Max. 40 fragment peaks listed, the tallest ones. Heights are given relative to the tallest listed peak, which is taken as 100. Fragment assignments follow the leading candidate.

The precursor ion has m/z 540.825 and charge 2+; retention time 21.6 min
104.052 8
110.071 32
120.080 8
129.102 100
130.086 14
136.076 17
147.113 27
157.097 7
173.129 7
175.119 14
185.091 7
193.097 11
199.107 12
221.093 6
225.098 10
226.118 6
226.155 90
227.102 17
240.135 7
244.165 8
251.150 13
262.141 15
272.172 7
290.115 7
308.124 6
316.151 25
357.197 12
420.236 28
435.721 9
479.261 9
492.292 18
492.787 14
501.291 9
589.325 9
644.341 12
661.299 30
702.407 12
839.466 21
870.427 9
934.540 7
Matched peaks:
* 147.113 = y1
* 262.141 = y2
* 589.325 = y5
* 702.407 = y6
* 839.466 = y7
* 420.236 = y7^2
* 934.540 = b8
* 129.102 = y1-H2O
* 130.086 = y1-NH3
* 479.261 = internal-HLEV
* 110.071 = imm(H)
Top candidate: KIHLEVVDK
ID confidence: 0.99
Formula: C49H85N13O14; Calculated mass: 1079.6339 Da; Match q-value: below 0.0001; From protein: Sodium channel regulatory subunit beta-1 (Scn1b, P97952); Protein positions: 141-149

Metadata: The sample was prepared from Mus musculus. Proteins were cut into peptides with trypsin. Spectra from Orbitrap Fusion Lumos, fragmentation method HCD.